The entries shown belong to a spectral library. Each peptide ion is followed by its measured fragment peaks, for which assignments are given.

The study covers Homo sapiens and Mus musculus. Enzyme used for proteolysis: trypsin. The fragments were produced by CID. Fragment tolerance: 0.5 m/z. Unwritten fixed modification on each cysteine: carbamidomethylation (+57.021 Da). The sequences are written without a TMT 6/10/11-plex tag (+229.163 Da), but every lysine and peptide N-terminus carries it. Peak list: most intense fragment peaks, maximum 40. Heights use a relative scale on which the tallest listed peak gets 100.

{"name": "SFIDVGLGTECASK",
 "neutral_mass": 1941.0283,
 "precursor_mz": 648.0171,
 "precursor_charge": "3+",
 "mz_array": [347.9, 361.2, 376.3, 412.3, 425.1, 427.4, 463.3, 464.3, 480.2, 482.5, 491.4, 508.3, 509.7, 534.4, 535.2, 538.9, 551.1, 560.5, 576.5, 579.3, 616.1, 625.2, 630.4, 636.3, 637.3, 639.8, 642.2, 659.5, 692.4, 695.1, 696.6, 704.9, 731.7, 740.5, 776.3, 784.1, 791.4, 848.5, 961.5, 962.6],
 "intensity_array": [9.7, 12.9, 36.5, 9.1, 7.3, 6.9, 55.2, 8.9, 7.3, 11.2, 11.5, 9.2, 10.1, 26.6, 7.8, 9.1, 5.8, 19.6, 8.7, 7.6, 70.1, 12.2, 11.1, 58.2, 5.5, 12.8, 12.6, 8.5, 8.3, 100.0, 6.4, 15.2, 8.0, 23.3, 5.5, 36.0, 21.1, 11.0, 12.5, 14.4],
 "label": ["y4^2", "", "y1", "y5^2", "", "", "y2", "", "", "", "y7^2", "", "b8^2", "y3", "", "y8-H2O^2", "", "b9^2", "y9^2", "", "b10-H2O^2", "b10^2", "", "", "", "", "prec-H2O^3", "", "b4", "", "", "b11^2", "", "", "", "b13^2", "b5", "b6", "b7", ""]}
Conf.: 99%

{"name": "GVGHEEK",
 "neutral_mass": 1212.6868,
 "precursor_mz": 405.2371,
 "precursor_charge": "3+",
 "mz_array": [131.2, 175.1, 230.2, 241.1, 276.7, 277.4, 290.8, 299.8, 308.8, 341.2, 355.3, 356.2, 375.2, 376.2, 377.2, 386.4, 390.0, 394.0, 396.3, 399.5, 400.2, 419.9, 428.8, 443.3, 444.2, 487.2, 488.4, 504.7, 505.4, 506.4, 509.4, 519.7, 520.7, 528.7, 529.8, 553.2, 580.5, 616.3, 634.3, 635.2],
 "intensity_array": [6.1, 3.4, 7.0, 12.3, 60.2, 10.2, 100.0, 8.2, 6.0, 21.4, 91.4, 3.7, 4.4, 58.1, 12.2, 17.7, 4.1, 4.0, 3.9, 81.4, 4.8, 45.9, 7.6, 66.0, 15.1, 6.2, 3.9, 3.4, 64.9, 17.7, 3.8, 9.6, 4.3, 11.4, 7.8, 3.6, 33.9, 5.1, 43.8, 13.2],
 "label": ["", "", "", "", "", "", "b4^2", "", "", "", "b5^2", "", "", "y1", "y1+i", "b2 or y4^2", "", "", "", "prec-H2O^3", "", "b6^2", "", "b3", "b3+i", "", "", "", "y2", "y2+i", "", "", "", "", "", "", "b4", "y3-H2O", "y3", "y3+i"]}
Conf.: 95%